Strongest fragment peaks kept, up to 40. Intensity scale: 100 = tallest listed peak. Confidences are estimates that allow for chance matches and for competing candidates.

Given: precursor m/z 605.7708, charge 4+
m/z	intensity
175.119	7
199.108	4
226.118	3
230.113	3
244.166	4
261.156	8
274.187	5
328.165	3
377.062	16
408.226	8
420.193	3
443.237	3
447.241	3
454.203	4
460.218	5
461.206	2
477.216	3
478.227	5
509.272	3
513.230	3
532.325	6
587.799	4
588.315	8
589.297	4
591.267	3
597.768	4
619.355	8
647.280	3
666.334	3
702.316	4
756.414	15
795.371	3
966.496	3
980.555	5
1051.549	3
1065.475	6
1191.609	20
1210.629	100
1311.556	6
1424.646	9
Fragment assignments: 666.334 [y5] | 795.371 [y6] | 477.216 [y8^2] | 1311.556 [y11] | 1424.646 [y12] | 647.280 [y11-18^2]
Match: GKDSYETSQLDDQSAETHSH[Carbamidomethyl]K 20% / GKDSYETSQLDDQSAETH[Carbamidomethyl]SHK 20%
Measured neutral mass: 2419.054 Da

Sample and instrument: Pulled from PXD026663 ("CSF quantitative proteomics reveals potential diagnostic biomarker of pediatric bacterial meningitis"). The origin of the sample is Homo sapiens. The sample: material: cerebrospinal fluid. Digest: trypsin. Source instrument: Q Exactive. The peak lists were processed by MaxQuant, which moves fragments of known charge to their 1+ m/z.